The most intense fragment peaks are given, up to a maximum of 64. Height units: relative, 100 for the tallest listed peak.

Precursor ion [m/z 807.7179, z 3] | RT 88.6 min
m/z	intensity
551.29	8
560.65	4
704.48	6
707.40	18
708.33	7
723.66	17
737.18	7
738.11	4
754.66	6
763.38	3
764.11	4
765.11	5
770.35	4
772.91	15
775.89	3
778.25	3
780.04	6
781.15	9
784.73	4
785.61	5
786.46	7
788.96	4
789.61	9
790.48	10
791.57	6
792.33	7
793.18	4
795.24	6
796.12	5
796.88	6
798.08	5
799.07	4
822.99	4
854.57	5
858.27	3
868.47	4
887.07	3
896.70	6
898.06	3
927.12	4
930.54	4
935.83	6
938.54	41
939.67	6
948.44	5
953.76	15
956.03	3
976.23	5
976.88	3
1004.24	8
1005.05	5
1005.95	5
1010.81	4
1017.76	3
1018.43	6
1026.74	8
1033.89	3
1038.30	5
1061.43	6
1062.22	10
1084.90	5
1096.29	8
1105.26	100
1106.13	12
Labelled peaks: -
Call: no reliable match

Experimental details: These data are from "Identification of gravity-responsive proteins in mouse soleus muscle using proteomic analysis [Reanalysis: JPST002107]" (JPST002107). organism=Mus musculus. The digesting enzyme was trypsin. Spectrometer: LTQ Orbitrap Elite. The fragment scans are low resolution (about ±0.5 m/z).